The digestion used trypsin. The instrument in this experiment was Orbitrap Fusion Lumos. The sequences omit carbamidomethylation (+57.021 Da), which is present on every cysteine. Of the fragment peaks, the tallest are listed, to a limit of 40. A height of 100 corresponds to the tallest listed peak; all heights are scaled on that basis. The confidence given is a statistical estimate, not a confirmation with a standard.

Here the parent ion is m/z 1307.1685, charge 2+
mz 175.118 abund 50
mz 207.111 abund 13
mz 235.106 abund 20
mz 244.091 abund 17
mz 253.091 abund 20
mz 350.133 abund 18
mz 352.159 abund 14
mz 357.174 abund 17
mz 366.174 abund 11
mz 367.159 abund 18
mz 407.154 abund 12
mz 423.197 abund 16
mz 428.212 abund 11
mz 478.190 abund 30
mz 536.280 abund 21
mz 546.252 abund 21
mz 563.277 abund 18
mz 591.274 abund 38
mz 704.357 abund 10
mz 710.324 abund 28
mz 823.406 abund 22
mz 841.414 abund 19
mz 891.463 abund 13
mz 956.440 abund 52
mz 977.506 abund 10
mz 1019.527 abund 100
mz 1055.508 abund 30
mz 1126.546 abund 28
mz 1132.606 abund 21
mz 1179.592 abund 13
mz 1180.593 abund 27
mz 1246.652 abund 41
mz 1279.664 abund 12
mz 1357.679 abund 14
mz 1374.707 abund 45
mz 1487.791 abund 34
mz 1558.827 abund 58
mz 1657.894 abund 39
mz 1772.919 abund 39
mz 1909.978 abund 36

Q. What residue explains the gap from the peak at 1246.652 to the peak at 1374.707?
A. That is a gap of 128.055, so it matches glutamine (Q) (residue mass 128.059).

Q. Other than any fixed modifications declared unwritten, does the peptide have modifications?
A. No.

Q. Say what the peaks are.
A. 175.12 -> y1 +R | 710.32 -> y5 | 823.41 -> y6 +I | 1019.53 -> y8 +PV | 1132.61 -> y9 +L | 1246.65 -> y10 +N | 1374.71 -> y11 +Q | 1487.79 -> y12 +L | 1558.83 -> y13 +A | 1657.89 -> y14 +V | 1772.92 -> y15 +D | 1909.98 -> y16 +H | 235.11 -> b2 +AY | 350.13 -> b3 +D | 478.19 -> b4 +Q | 591.27 -> b5 +L | 704.36 -> b6 +I | 841.41 -> b7 +H | 956.44 -> b8 +D | 1055.51 -> b9 +V | 1126.55 -> b10 +A | 1357.68 -> y11-NH3 | 207.11 -> a2 | 563.28 -> a5 | 244.09 -> DQ internal | 253.09 -> HD internal | 352.16 -> HDV internal | 357.17 -> DQL internal | 366.17 -> IHD internal | 407.15 -> YDQ internal | 423.20 -> HDVA internal

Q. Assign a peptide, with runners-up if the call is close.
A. AYDQLIHDVALQNLPVIFCLDR
P(correct): 0.99

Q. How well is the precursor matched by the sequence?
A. The expected m/z is 1307.1783, making the error -7.5 ppm.

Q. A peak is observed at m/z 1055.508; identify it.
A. The ion at m/z 1055.508 is b9, corresponding to the first 9 residues (AYDQLIHDV), charge 1+.